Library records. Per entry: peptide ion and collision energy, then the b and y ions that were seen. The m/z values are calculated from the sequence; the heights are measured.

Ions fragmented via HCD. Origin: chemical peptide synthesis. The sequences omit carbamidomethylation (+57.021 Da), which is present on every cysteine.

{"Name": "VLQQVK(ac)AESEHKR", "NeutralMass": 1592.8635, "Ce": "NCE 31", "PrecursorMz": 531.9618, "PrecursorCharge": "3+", "m_z": [175.119, 213.160, 220.640, 303.214, 328.677, 341.218, 393.199, 428.717, 440.273, 469.277, 513.770, 563.304, 568.345, 569.315, 627.333, 656.347, 691.363, 747.905, 785.390, 856.427, 1026.533, 1125.601, 1253.660], "rel": [21, 34, 3, 9, 9, 12, 6, 25, 14, 6, 61, 59, 4, 7, 70, 25, 100, 54, 24, 49, 32, 16, 3], "ion": ["y1", "b2", "y3(2+)", "y2", "y5(2+)", "b3", "y6(2+)", "y7(2+)", "y3", "b4", "y8(2+)", "y9(2+)", "b5", "y4", "y10(2+)", "y5", "y11(2+)", "y12(2+)", "y6", "y7", "y8", "y9", "y10"]}

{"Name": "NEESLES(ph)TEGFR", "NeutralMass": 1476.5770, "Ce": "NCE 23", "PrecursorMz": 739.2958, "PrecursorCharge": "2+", "m_z": [175.119, 244.093, 373.135, 379.209, 460.167, 609.299, 617.753, 682.274, 776.297, 905.340, 1018.424, 1105.456, 1234.499], "rel": [55, 100, 56, 33, 27, 21, 21, 22, 71, 49, 57, 88, 56], "ion": ["y1", "b2", "b3", "y3", "b4", "y5", "y10(2+)", "y11(2+)", "y6", "y7", "y8", "y9", "y10"]}

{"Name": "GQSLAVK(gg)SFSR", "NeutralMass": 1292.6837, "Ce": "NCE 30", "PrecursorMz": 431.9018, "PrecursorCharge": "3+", "m_z": [175.119, 186.087, 262.151, 273.119, 369.698, 409.219, 419.233, 454.751, 457.241, 496.251, 511.293, 554.809, 556.309, 738.389, 837.458, 908.495], "rel": [7, 27, 13, 6, 21, 23, 20, 11, 2, 100, 5, 2, 1, 46, 20, 31], "ion": ["y1", "b2", "y2", "b3", "y5(2+)", "y3", "y6(2+)", "y7(2+)", "b5", "y4", "y8(2+)", "y9(2+)", "b6", "y5", "y6", "y7"]}

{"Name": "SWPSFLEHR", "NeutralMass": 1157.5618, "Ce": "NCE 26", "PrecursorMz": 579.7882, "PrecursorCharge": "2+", "m_z": [175.119, 274.119, 312.178, 441.220, 443.233, 536.272, 554.305, 701.373, 788.405, 885.458], "rel": [2, 23, 3, 2, 100, 2, 3, 5, 7, 53], "ion": ["y1", "b2", "y2", "y3", "y7(2+)", "y8(2+)", "y4", "y5", "y6", "y7"]}

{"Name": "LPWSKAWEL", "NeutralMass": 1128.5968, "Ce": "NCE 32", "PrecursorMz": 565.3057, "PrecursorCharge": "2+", "m_z": [132.102, 211.144, 261.145, 397.223, 435.237, 447.224, 484.255, 499.758, 508.764, 518.261, 612.350, 646.356, 683.388, 733.388, 869.467, 919.467, 998.509, 1016.520], "rel": [14, 14, 3, 3, 2, 3, 2, 11, 100, 1, 2, 9, 3, 39, 5, 40, 5, 13], "ion": ["y1", "b2", "y2", "b3", "b7(2+)", "y3", "b4", "b8(2+)", "y8(2+)", "y4", "b5", "y5", "b6", "y6", "b7", "y7", "b8", "y8"]}

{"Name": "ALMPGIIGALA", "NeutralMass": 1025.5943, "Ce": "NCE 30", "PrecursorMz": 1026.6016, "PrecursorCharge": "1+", "m_z": [185.128, 203.139, 316.169, 444.282, 470.243, 583.327, 696.411, 711.440, 753.433, 824.470, 842.480], "rel": [18, 7, 12, 15, 26, 64, 14, 100, 14, 23, 9], "ion": ["b2", "y2", "b3", "y5", "b5", "b6", "b7", "y8", "b8", "b9", "y9"]}

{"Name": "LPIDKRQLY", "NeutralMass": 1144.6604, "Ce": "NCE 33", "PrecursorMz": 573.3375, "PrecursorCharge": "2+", "m_z": [182.081, 211.144, 354.214, 411.727, 426.259, 439.255, 468.269, 482.801, 516.795, 579.325, 707.420, 822.447, 851.510, 935.531, 1032.584], "rel": [5, 13, 2, 2, 16, 3, 7, 4, 100, 4, 23, 29, 2, 20, 10], "ion": ["y1", "b2", "y5(2+)", "y6(2+)", "b7(2+)", "b4", "y7(2+)", "b8(2+)", "y8(2+)", "y4", "y5", "y6", "b7", "y7", "y8"]}